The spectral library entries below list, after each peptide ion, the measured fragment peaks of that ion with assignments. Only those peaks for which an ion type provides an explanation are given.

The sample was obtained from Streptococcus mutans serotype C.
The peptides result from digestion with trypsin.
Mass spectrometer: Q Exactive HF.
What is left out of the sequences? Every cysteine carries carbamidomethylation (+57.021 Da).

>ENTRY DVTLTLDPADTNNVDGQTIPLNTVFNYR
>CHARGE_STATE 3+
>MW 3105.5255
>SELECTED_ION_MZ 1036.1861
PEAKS
215.102   3 [b2], 215.139   2 [int TL], 298.141   13 [b3-H2O], 316.150   10 [b3], 330.166   2 [int TLD],
411.223   9 [b4-H2O], 429.234   3 [b4], 452.226   3 [y3], 512.269   10 [b5-H2O], 530.284   7 [b5],
599.295   7 [y4], 625.358   3 [b6-H2O], 698.363   2 [y5], 799.413   4 [y6], 913.448   9 [y7],
1026.530   3 [y8], 1106.553   3 [y9-NH3], 1123.589   100 [y9], 1236.667   8 [y10], 1337.725   2 [y11],
1522.814   3 [y13], 1637.830   8 [y14]
Estimated probability: 99%